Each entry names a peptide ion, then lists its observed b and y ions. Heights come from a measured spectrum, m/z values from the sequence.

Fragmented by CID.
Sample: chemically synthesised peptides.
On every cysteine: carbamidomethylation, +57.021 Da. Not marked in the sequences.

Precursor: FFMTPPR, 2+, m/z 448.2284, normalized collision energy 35
175.12 2 y1
235.64 1 y4(2+)
272.17 3 y2
295.14 52 b2
301.16 4 y5(2+)
369.22 41 y3
374.69 2 y6(2+)
426.18 25 b3
470.27 37 y4
527.23 17 b4
601.31 100 y5
624.29 3 b5
721.34 1 b6
748.38 6 y6

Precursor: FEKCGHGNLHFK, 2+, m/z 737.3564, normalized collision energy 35
277.12 4 b2
294.18 16 y2
380.17 1 b6(2+)
405.21 3 b3
408.68 1 b7(2+)
426.73 2 y7(2+)
431.24 11 y3
455.24 1 y8(2+)
522.24 1 b9(2+)
535.25 14 y9(2+)
544.32 6 y4
565.24 20 b4
590.77 37 b10(2+)
599.30 87 y10(2+)
622.27 6 b5
658.37 9 y5
664.30 100 b11(2+)
715.39 41 y6
759.32 21 b6
816.35 5 b7
852.45 15 y7
909.47 31 y8
930.39 7 b8
1043.47 17 b9
1069.50 42 y9
1180.53 32 b10
1197.59 7 y10
1326.64 1 y11
1327.60 3 b11

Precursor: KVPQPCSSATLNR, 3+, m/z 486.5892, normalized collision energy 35
145.08 1 y2(2+)
175.12 2 y1
227.14 1 b4(2+)
228.17 11 b2
252.15 5 y4(2+)
275.67 1 b5(2+)
287.67 2 y5(2+)
289.16 9 y2
325.22 2 b3
331.19 3 y6(2+)
355.69 18 b6(2+)
374.70 4 y7(2+)
399.20 24 b7(2+)
402.25 18 y3
442.72 21 b8(2+)
453.28 31 b4
478.24 73 b9(2+)
503.24 100 y9(2+)
503.29 100 y4
528.76 27 b10(2+)
550.33 1 b5
567.27 4 y10(2+)
574.33 16 y5
585.30 10 b11(2+)
615.80 48 y11(2+)
642.32 3 b12(2+)
661.36 9 y6
665.33 2 y12(2+)
710.37 4 b6
748.39 11 y7
797.40 4 b7
884.43 2 b8
908.43 1 y8
955.47 2 b9
1005.48 1 y9
1056.51 1 b10